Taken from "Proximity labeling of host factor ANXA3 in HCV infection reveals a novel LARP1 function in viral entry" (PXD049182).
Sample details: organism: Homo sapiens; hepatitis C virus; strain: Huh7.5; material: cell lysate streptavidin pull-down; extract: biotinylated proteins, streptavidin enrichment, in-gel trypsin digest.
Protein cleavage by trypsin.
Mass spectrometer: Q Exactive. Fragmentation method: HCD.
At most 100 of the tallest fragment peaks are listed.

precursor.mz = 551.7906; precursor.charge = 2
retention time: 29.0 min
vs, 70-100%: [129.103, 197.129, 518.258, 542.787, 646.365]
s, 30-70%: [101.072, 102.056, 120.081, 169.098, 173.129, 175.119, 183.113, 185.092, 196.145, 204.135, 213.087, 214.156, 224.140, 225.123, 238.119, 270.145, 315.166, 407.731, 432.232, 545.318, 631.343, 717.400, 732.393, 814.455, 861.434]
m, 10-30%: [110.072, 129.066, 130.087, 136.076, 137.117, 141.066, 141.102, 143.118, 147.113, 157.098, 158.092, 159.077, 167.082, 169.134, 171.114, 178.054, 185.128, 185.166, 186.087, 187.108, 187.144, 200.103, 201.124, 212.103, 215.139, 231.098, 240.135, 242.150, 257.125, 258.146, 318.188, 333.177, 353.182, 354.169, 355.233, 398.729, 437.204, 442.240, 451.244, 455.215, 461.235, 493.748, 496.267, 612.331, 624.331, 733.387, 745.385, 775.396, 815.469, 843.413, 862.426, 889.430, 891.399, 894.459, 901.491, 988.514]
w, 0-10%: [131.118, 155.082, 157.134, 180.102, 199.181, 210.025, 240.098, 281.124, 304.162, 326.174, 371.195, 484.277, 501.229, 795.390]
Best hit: QLETLGQE[Carbamidomethyl]K
Est. probability: 70%
Identified fragments:
y1+ +K: 147.11
y2+ +E[Carbamidomethyl]: 333.18
y3+ +Q: 461.24
y4+ +G: 518.26
y5+ +L: 631.34
y6+ +T: 732.39
y7+ +E: 861.43
b2+ +QL: 242.15
b3+ +E: 371.20
y1-H2O+: 129.10
y1-NH3+: 130.09
y2-H2O+: 315.17
y4-NH3+: 501.23
y7-H2O+: 843.41
b2-H2O+: 224.14
b2-NH3+: 225.12
b3-H2O+: 353.18
b3-NH3+: 354.17
b4-NH3+: 455.22
b6-H2O+: 624.33
a1+: 101.07
a2+: 214.16
precursor-H2O++: 542.79
immonium E: 102.06